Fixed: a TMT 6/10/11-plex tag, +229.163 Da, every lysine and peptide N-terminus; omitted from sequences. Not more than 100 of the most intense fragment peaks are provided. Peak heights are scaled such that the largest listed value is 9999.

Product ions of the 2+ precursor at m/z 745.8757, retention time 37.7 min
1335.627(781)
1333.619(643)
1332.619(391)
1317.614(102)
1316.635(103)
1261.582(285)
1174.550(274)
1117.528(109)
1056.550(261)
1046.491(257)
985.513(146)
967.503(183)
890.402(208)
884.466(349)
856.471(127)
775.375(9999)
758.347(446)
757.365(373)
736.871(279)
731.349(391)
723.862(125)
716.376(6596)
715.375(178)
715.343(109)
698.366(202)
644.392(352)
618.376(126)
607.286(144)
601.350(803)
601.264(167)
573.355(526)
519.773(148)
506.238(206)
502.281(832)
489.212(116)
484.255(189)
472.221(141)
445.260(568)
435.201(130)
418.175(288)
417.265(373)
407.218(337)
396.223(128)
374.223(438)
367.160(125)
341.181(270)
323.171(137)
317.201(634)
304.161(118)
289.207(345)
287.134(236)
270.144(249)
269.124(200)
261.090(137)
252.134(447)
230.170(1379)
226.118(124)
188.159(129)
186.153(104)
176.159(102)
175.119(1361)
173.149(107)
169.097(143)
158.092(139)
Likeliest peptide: SGAGVDPATAMER [0.99]
PTMs: only the fixed ones | Monoisotopic mass: 1489.7398 Da | Cleavages seen: 11 of 12 | Measured neutral mass: 1489.737 Da
Matched peaks: [(175.12, "y1+"), (304.16, "y2+"), (435.20, "y3+"), (506.24, "y4+"), (607.29, "y5+"), (775.38, "y7+"), (890.40, "y8+"), (1046.49, "y10+"), (1117.53, "y11+"), (1174.55, "y12+"), (317.20, "b1+"), (374.22, "b2+"), (445.26, "b3+"), (502.28, "b4+"), (601.35, "b5+"), (716.38, "b6+"), (884.47, "b8+"), (985.51, "b9+"), (1056.55, "b10+"), (1316.64, "b12+"), (158.09, "y1-NH3+"), (287.13, "y2-NH3+"), (418.18, "y3-NH3+"), (489.21, "y4-NH3+"), (757.37, "y7-H2O+"), (758.35, "y7-NH3+"), (698.37, "b6-H2O+"), (967.50, "b9-H2O+"), (289.21, "a1+"), (417.27, "a3+"), (573.36, "a5+"), (856.47, "a8+"), (736.87, "precursor-H2O++"), (169.10, "int PA"), (252.13, "int PAT-H2O"), (261.09, "int ME"), (270.14, "int PAT"), (341.18, "int PATA"), (472.22, "int PATAM"), (601.26, "int PATAME"), (230.17, "intact tag")]

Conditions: The sample comes from Drosophila melanogaster. For digestion, trypsin was used. Tandem mass spectra were obtained on Orbitrap Fusion by means of HCD fragmentation.